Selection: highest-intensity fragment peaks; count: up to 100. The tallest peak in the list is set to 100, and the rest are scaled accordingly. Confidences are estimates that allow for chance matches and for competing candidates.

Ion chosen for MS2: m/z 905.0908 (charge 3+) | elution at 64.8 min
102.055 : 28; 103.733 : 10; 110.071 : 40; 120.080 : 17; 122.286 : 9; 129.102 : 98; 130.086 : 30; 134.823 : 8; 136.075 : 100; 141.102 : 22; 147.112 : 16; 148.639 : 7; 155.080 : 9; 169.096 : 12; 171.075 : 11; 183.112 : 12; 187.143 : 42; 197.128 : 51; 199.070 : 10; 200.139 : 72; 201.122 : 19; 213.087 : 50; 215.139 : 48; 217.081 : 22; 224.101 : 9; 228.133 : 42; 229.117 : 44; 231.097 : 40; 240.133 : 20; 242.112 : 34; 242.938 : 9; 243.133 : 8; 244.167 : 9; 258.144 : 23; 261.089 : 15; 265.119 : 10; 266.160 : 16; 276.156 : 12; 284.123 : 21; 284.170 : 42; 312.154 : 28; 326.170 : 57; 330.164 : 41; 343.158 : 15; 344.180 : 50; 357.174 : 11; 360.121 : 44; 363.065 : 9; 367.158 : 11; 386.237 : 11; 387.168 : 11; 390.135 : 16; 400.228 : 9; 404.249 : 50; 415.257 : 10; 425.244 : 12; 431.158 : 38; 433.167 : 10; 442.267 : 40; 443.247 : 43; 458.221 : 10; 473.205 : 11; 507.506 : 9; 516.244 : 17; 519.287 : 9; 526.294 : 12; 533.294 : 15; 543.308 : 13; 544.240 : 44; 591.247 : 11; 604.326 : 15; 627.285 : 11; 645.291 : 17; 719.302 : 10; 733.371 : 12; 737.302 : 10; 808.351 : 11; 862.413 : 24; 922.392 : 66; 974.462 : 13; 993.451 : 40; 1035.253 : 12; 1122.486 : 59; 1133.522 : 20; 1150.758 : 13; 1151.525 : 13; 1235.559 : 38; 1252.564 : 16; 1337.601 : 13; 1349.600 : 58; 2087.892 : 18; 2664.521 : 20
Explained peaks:
- 147.112: y1 +K
- 276.156: y2 +E
- 404.249: y3 +K
- 533.294: y4 +E
- 604.326: y5 +A
- 733.371: y6 +E
- 862.413: y7 +E
- 993.451: y8 +M
- 1122.486: y9 +E
- 1349.600: y11 +NI
- 169.096: b2 +AP
- 284.123: b3 +D
- 431.158: b4 +M(ox)
- 544.240: b5 +I
- 645.291: b6 +T
- 808.351: b7 +Y
- 922.392: b8 +N
- 129.102: y1-H2O
- 130.086: y1-NH3
- 258.144: y2-H2O
- 386.237: y3-H2O
- 1133.522: y19-NH3^2
- 367.158: b4-CH4SO
- 627.285: b6-H2O
- 141.102: a2
- 516.244: a5
- 312.154: int IDT-H2O
- 330.164: int IDT
- 343.158: int NID
- 357.174: int NIE
- 360.121: int PDM(ox)
- 442.267: int TINI
- 443.247: int IDTI
- 458.221: int EAEK
- 473.205: int PDM(ox)I
- 102.055: imm. E
- 136.075: imm. Y
Peptide call: APDM(ox)ITYNIDTINIEMEEAEKEK
Probability: 98%
Mods: oxidation on M4 | Molecular formula: C115H185N27O44S2 | Calculated mass: 2712.2510 Da | Precursor error: -0.2 ppm | Intensity explained: 49% | Cleavages seen: 17 of 22 | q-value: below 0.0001 | Order taken from the database: A1-P2, I9-I12, N13-I14

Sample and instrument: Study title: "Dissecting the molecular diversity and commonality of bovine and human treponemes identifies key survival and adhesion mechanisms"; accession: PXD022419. Sample details: material: cell pellet. The protease used was trypsin. Analysis was carried out on Q Exactive.